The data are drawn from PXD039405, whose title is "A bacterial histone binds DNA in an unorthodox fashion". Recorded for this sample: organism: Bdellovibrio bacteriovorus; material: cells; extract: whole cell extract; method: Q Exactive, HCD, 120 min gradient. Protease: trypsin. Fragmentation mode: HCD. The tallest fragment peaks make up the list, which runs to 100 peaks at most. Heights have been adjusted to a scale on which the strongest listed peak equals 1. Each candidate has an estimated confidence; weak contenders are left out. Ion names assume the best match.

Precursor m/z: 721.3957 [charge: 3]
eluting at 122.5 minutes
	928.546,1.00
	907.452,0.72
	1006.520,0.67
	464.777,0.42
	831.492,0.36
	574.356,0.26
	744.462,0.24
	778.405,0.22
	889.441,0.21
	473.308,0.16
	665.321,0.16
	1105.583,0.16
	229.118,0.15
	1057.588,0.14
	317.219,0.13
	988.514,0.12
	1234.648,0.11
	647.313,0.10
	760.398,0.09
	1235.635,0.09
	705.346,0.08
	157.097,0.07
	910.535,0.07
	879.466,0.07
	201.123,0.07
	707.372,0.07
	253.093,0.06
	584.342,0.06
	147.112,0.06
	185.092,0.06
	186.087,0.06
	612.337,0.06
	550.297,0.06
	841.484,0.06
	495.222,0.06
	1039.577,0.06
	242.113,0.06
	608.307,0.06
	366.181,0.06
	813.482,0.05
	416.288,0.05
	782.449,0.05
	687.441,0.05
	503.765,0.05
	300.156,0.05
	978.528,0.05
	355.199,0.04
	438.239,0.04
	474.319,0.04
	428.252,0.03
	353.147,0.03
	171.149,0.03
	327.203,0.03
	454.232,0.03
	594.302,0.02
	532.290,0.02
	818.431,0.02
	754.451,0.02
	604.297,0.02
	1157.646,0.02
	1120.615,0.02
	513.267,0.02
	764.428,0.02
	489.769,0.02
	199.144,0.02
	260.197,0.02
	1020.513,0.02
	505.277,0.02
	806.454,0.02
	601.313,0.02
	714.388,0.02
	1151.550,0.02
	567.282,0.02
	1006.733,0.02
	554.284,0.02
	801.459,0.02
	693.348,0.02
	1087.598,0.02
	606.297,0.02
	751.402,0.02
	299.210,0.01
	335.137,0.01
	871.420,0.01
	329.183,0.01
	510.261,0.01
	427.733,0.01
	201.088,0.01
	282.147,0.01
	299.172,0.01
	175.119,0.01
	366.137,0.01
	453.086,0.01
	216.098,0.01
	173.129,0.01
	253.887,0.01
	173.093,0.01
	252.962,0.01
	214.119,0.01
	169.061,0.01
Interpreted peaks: {"147.112": "y1 +K", "260.197": "y2 +L", "317.219": "y3 +G", "416.288": "y4 +V", "473.308": "y5 +G", "574.356": "y6 +T", "687.441": "y7 +L", "744.462": "y8 +G", "831.492": "y9 +S", "928.546": "y10 +P", "464.777": "y10++", "1057.588": "y11 +E", "201.088": "b2 +EA", "300.156": "b3 +V", "550.297": "b5 +LH", "665.321": "b6 +D", "778.405": "b7 +L", "907.452": "b8 +E", "454.232": "b8++", "1006.520": "b9 +V", "503.765": "b9++", "1105.583": "b10 +V", "299.210": "y3-H2O", "813.482": "y9-H2O", "910.535": "y10-H2O", "1039.577": "y11-H2O", "282.147": "b3-H2O", "532.290": "b5-H2O", "647.313": "b6-H2O", "760.398": "b7-H2O", "889.441": "b8-H2O", "988.514": "b9-H2O", "173.093": "a2", "978.528": "a9", "157.097": "int(GV)", "171.149": "int(VV-CO)", "185.092": "int(PS)", "199.144": "int(VV)", "201.123": "int(DL-CO)", "214.119": "int(GVG)", "229.118": "int(DL)", "242.113": "int(PSG)", "253.093": "int(HD)", "327.203": "int(GVGL)", "329.183": "int(GLTG)", "355.199": "int(PSGL)", "495.222": "int(HDLE)", "513.267": "int(PSGLTG)"}
Sequences that fit:
* EAVLHDLEVVEPSGLTGVGLK (near certain)
Mass error: +1.0 ppm
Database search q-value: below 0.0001
Protein: Short-chain dehydrogenase (B9G79_03725, A0A1Z3N5I8)
Protein positions: 218-238
Taxon: Bdellovibrio bacteriovorus
Probably co-isolated: GQLTGGSVVVDMTTITNEDVK (3+, m/z 722.03): b2 186.087, b3 299.172, y5 604.297, y6 705.346, y7 818.431